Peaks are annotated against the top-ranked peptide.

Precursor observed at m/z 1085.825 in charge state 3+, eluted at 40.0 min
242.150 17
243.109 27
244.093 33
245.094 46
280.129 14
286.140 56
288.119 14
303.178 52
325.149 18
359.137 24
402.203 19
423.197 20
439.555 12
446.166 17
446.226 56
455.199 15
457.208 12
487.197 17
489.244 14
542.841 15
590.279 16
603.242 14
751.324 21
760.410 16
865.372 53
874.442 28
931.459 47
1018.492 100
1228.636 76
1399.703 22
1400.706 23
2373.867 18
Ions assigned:
mz,ion
303.18,y3 +AGR
489.24,y5 +GE
590.28,y6 +T
874.44,y10
931.46,y11 +G
1018.49,y12 +S
1228.64,y14 +PI
1399.70,y16 +GN
402.20,b3 +(cam)-KTD
751.32,b6 +EYG
865.37,b7 +N
603.24,b10-18^2
243.11,int. NQ
244.09,int. DQ
245.09,int. PM(ox)
288.12,int. TGE
359.14,int. NPM(ox)
457.21,int. NQVD
487.20,int. PM(ox)NQ
1400.71,y16+i
Candidate: (cam)-KTDEYGNPM(ox)NQVDQYGNPISGGGGLTGEAGR - 20%; alternatively K(cam)TDEYGNPM(ox)NQVDQYGNPISGGGGLTGEAGR - 15%; alternatively another sequence or form - 65%
The fragments leave the site open.
Measured neutral mass: 3254.453 Da

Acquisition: The proteins had been digested by trypsin. Fragmentation was carried out by HCD.